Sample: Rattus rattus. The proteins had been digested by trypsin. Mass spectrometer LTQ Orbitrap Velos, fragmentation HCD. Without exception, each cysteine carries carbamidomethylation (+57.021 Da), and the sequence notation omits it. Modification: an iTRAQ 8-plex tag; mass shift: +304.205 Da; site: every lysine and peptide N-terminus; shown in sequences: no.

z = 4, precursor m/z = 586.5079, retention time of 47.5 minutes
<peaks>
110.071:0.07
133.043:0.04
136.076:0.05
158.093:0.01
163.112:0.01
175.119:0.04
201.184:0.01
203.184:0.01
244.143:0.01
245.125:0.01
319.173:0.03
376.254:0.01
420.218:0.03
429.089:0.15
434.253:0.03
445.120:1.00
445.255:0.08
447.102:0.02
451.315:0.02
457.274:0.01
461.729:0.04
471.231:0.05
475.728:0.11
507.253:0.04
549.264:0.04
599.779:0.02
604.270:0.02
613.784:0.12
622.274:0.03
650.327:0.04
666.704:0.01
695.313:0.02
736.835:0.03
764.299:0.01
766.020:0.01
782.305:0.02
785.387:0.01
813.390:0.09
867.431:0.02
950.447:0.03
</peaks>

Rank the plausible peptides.
ESEYHFEYTACDSTGSR (prob. 0.99)

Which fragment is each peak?
110.071: H immonium
133.043: C(cam) immonium
136.076: Y immonium
158.093: y1-NH3
175.119: y1
244.143: y2-H2O
245.125: y2-NH3
319.173: y3
420.218: y4
434.253: b1
475.728: b5++
507.253: y5
549.264: b6++
604.270: y6-H2O
613.784: b7++
622.274: y6
650.327: b3
695.313: b8++
736.835: b9-H2O++
764.299: y7-H2O
782.305: y7
785.387: a4
813.390: b4
950.447: b5

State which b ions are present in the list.
b1, b3, b4, b5, b6, b7 and b8.

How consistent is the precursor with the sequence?
The calculated m/z comes out at 586.5089, for an error of -1.7 ppm.

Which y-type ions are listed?
y1, y3, y4, y5, y6 and y7.